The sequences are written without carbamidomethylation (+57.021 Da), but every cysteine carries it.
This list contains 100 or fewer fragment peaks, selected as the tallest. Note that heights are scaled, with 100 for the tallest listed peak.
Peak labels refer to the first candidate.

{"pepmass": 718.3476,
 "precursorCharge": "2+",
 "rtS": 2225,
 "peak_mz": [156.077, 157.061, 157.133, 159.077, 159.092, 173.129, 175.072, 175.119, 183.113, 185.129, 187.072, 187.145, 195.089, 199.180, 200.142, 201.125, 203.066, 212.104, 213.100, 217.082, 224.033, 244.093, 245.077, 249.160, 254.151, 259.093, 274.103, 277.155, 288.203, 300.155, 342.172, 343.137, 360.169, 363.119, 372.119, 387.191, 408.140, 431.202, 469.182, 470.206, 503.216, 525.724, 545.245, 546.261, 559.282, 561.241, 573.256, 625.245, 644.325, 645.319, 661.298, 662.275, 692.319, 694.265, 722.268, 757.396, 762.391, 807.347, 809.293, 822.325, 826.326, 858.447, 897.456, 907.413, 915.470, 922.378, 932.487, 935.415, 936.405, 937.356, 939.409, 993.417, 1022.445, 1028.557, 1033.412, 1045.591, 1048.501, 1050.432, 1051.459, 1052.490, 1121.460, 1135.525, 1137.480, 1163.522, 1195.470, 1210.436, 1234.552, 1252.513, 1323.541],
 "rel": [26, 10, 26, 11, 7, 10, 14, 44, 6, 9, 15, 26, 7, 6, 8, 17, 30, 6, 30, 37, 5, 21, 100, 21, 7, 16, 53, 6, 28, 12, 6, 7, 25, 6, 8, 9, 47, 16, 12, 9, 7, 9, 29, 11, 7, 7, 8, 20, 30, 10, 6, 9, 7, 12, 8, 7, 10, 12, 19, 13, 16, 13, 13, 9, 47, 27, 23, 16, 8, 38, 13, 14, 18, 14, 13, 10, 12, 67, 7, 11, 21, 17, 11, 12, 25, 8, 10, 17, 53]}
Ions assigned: y1 = 156.077 | y2-18 = 195.089 | y2 = 213.100 | a2 = 217.082 | b2 = 245.077 | y3 = 360.169 | b3 = 408.140 | y4 = 431.202 | b4-18 = 503.216 | y5 = 545.245 | y6 = 644.325 | y7 = 757.396 | y8 = 858.447 | y9-18 = 897.456 | y9 = 915.470 | y10 = 1028.557
Potential peptides:
#1 DEYLGTIVNAFGH (0.99)
PTMs: none; Molecular formula: C65H94N16O21; Bonds covered: 11 of 12; Order taken from the database: D1-E2

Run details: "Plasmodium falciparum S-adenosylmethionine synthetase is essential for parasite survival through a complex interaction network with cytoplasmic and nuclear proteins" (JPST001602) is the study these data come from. Recorded for this sample: organism: Plasmodium falciparum; strain: NF54; extract: streptavidin pull-down of biotinylated proteins; method: nanoLC-MS/MS Orbitrap Exploris 480 DDA positive mode. For digestion, trypsin was used. Fragmentation was done with HCD.